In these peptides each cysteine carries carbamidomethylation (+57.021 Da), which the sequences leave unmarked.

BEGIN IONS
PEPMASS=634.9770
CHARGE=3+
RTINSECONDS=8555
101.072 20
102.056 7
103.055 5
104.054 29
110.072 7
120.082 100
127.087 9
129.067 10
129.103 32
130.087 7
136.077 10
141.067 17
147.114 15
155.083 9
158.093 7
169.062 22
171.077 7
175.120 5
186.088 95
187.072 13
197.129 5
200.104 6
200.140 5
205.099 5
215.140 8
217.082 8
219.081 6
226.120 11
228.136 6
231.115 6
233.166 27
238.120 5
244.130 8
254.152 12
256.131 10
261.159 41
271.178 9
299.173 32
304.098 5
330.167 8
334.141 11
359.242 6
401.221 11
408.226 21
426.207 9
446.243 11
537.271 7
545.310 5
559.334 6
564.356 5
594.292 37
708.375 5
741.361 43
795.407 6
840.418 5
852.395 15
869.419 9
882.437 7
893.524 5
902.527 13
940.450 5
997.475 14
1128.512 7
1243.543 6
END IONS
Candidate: ANIFLTDMGAQFGEFNK
ID confidence: very strong, 99%
PTMs: none
Error: +5.8 ppm
Source protein: Isoleucine biosynthesis protein (MMD1, A0A1D8PDX5)
Protein's organism: Candida albicans
Order taken from the database: A1-N2, L5-T6
Peaks accounted for:
101.072 Q immonium
102.056 E immonium
104.054 M immonium
120.082 F immonium
129.067 int. GA
129.103 y(1)-18
130.087 y(1)-17
147.114 y(1)
158.093 a(2)
169.062 b(2)-17
186.088 b(2)
187.072 int. GE
197.129 int. LT-18
200.104 int. AQ
200.140 int. NI-28
205.099 int. FG
215.140 int. LT
217.082 int. TD
228.136 int. NI
244.130 y(2)-17
261.159 y(2)
271.178 a(3)
299.173 b(3)
304.098 int. DMG
330.167 int. LTD
334.141 int. FGE
408.226 y(3)
426.207 y(7)-18(2+)
446.243 b(4)
537.271 y(4)
594.292 y(5)
741.361 y(6)
852.395 y(7)-17
869.419 y(7)
940.450 y(8)
997.475 y(9)
1128.512 y(10)
1243.543 y(11)

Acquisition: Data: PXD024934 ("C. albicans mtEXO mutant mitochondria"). The sample was prepared from Candida albicans. Sample conditions: material: isolated mitochondria; extract: FASP trypsin digest. Enzyme: trypsin. Mass spectrometer LTQ Orbitrap Elite, fragmentation HCD.